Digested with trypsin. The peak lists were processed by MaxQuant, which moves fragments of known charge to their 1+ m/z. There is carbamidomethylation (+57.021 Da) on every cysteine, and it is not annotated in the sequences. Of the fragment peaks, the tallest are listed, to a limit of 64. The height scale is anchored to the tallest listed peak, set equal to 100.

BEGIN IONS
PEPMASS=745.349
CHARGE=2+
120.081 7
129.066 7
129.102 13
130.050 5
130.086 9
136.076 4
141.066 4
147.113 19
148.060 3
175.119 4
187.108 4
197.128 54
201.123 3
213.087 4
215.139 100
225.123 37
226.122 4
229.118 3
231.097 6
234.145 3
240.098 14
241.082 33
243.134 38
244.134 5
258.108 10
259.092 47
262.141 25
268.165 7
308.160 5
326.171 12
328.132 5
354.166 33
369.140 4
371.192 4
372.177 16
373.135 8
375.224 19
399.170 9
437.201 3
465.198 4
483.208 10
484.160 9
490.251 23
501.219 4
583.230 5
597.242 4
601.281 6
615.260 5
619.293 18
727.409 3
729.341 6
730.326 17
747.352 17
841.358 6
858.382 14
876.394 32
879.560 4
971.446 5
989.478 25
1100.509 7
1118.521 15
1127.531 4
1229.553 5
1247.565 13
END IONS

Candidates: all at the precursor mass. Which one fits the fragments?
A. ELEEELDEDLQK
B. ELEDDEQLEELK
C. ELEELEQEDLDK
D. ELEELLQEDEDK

The answer is C. Matching the b and y ions to the spectrum gives 9 for A, 5 for B, 13 for C and 9 for D.

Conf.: 0.99
Assignments: y1-H2O (129.102); y1-NH3 (130.086); y1 (147.113); internal-DL-CO (201.123); a2 (215.139); b2-H2O (225.123); internal-DL (229.118); internal-EE-CO (231.097); internal-EQ-H2O (240.098); internal-EE-H2O (241.082); b2 (243.134); internal-EQ (258.108); internal-EE (259.092); y2 (262.141); b3-H2O (354.166); internal-LEQ (371.192); b3 (372.177); internal-QED (373.135); y3 (375.224); b4-H2O (483.208); y4 (490.251); b4 (501.219); y5-H2O (601.281); y5 (619.293); y6-H2O (729.341); y6-NH3 (730.326); y6 (747.352); y7-H2O (858.382); y7 (876.394); y8 (989.478); y9-H2O (1100.509); y9 (1118.521); y10-H2O (1229.553); y10 (1247.565)